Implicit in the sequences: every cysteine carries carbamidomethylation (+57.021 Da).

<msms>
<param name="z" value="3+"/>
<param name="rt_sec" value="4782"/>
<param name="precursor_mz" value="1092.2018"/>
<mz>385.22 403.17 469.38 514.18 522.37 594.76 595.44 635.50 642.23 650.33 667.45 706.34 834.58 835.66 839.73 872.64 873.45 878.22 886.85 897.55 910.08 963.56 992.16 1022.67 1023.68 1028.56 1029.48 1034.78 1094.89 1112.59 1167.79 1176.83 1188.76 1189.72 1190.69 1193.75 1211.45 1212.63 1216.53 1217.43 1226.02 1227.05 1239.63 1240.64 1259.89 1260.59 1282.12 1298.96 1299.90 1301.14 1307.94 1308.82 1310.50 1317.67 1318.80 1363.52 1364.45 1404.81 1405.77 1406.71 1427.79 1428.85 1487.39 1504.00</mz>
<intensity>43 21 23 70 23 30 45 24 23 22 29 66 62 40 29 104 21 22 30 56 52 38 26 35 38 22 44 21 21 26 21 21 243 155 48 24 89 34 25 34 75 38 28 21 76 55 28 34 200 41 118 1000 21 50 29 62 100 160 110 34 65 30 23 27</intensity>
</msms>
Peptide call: [Acetyl]-MQTEQPPKESQTENTVSEPQEKALRTVF
Estimated confidence: 99%
Modified residues: acetylation on the N-terminus | Calculated mass: 3273.5823 Da | Share of listed intensity explained: 36% | Bond coverage: 14 of 27
Labelled peaks:
1188.76: y10+
1404.81: y12+
1189.72: y10+ isotope
1307.94: y23++
1405.77: y12+ isotope
872.64: y23+++
1211.45: y21++
1259.89: y22++
706.34: y6+
834.58: y7+
1317.67: y11+
385.22: b3-H2O+
835.66: y7+ isotope
963.56: y8+
1318.80: y11+ isotope
1504.00: y13+
635.50: y5+
1487.39: y26++
522.37: y4+
403.17: b3+

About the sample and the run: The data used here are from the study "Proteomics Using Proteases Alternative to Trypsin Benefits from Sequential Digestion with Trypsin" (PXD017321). The sample was sourced from Schizosaccharomyces pombe OY26. Conditions of this sample: strain: oy26; material: whole cell lysate; extract: in-gel digest with AspN. Digestion: Asp-N. Instrument used: LTQ Orbitrap Elite. Fragmentation used: CID. Low-resolution MS/MS; allow 0.5 m/z on fragment masses.